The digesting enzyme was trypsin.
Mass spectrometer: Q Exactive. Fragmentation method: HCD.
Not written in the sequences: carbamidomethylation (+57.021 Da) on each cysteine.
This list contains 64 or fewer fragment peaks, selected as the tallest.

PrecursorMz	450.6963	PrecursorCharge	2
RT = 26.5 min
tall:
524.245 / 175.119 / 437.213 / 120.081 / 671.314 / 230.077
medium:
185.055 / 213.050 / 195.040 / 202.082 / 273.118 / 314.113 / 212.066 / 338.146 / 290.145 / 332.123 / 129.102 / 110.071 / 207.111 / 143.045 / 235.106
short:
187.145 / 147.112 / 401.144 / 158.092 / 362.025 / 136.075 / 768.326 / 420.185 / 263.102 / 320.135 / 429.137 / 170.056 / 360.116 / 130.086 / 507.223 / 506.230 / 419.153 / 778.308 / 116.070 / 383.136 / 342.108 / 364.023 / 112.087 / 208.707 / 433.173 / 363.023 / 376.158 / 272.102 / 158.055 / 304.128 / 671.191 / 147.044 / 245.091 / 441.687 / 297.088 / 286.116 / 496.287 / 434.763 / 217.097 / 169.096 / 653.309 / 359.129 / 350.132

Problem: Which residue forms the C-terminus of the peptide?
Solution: Arginine, R.

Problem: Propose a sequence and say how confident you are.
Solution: DNFSFDR [almost certain]

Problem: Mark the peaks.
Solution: y4 524.245, y1 175.119, y3 437.213, imm(F) 120.081, y5 671.314, b2 230.077, b2-NH3 213.050, a2 202.082, y2-NH3 273.118, b2-H2O 212.066, y2 290.145, int SFD-H2O 332.123, int FS-CO 207.111, int FS 235.106, y1-NH3 158.092, y6-NH3 768.326, y3-NH3 420.185, int FD 263.102, b3-NH3 360.116, y4-NH3 507.223, y4-H2O 506.230, imm(R-NH3) 112.087, parent-H2O 2+ 441.687, int FS-H2O 217.097, y5-H2O 653.309, int SFD 350.132

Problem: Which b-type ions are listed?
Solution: b2.

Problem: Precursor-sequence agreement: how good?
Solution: The error is +0.8 ppm, given a calculated m/z of 450.6959.